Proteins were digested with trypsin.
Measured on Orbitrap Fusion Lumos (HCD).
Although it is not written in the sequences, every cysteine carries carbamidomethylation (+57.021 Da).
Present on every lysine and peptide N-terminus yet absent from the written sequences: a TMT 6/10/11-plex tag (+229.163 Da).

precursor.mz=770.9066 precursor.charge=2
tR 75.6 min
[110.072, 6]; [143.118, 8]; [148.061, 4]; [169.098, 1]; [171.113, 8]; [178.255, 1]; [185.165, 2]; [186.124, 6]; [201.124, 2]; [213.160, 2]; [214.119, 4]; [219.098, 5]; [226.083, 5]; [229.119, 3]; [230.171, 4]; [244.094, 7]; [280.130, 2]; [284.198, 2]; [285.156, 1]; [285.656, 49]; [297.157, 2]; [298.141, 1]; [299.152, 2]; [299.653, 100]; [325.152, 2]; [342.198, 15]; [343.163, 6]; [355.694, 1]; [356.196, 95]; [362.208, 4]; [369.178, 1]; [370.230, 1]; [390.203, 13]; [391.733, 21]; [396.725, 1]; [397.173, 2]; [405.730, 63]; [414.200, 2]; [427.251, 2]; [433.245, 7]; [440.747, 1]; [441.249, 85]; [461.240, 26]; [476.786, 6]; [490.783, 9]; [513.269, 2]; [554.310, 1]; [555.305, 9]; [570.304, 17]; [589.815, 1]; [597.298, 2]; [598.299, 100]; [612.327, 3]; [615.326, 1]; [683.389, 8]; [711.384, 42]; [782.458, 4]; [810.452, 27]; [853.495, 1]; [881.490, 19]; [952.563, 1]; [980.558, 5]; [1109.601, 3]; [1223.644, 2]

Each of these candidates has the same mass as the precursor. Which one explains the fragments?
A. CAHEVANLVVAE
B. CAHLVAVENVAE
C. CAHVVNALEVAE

B, i.e. CAHLVAVENVAE.

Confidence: 99%
Assignments:
* 110.072 = immonium H
* 143.118 = internal VA-CO
* 148.061 = y1
* 171.113 = internal VA
* 185.165 = internal LV-CO
* 186.124 = internal NV-CO
* 201.124 = internal VE-CO
* 213.160 = internal LV
* 214.119 = internal NV
* 219.098 = y2
* 226.083 = internal EN-H2O
* 229.119 = internal VE
* 230.171 = cleaved tag
* 244.094 = internal EN
* 284.198 = internal LVA
* 285.156 = internal NVA
* 325.152 = internal VEN-H2O
* 343.163 = internal VEN
* 362.208 = a1
* 390.203 = b1
* 414.200 = y4-H2O
* 433.245 = a2
* 441.249 = b6++
* 461.240 = b2
* 490.783 = b7++
* 555.305 = b8++
* 570.304 = a3
* 598.299 = b3
* 612.327 = b9++
* 683.389 = a4
* 711.384 = b4
* 782.458 = a5
* 810.452 = b5
* 853.495 = a6
* 881.490 = b6
* 952.563 = a7
* 980.558 = b7
* 1109.601 = b8
* 1223.644 = b9